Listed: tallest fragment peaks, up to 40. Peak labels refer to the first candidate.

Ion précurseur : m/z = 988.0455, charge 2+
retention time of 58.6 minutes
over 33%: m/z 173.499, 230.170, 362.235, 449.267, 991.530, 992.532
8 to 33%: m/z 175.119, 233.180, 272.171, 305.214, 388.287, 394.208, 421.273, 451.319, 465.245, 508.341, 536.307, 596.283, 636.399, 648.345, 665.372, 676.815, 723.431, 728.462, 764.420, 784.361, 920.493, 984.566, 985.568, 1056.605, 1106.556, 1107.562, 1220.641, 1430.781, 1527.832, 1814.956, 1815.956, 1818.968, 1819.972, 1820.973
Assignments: y1+ (175.119); y2+ (272.171); y6+ (665.372); y9+ (920.493); y10+ (991.530); y11+ (1106.556); b1+ (362.235); b2+ (449.267); b7+ (984.566); y6-NH3+ (648.345); a2+ (421.273); internal-PPQA (394.208); internal-PPLLD (536.307); intact tag (305.214); b7+ isotope (985.568); y10+ isotope (992.532); y11+ isotope (1107.562)
Sequences that fit: {"(+304.21)-GSPPLLDAPASPPQAPR": "secure, 99%"}
Formula: C82[13C]7H144N22[15N]2O26
Error: -4.8 ppm
Bond coverage: 8 of 16
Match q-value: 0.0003
Protein's organism: Rattus norvegicus
Precursor neutral mass: 1974.076 Da
Residues whose order the peaks leave open: P3-L6, P9-S11, P12-A15

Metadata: organism=Rattus norvegicus. Sample details: material: whole brain. The peptides come from proteins digested with trypsin. Mass spectrometer Orbitrap Fusion, fragmentation HCD.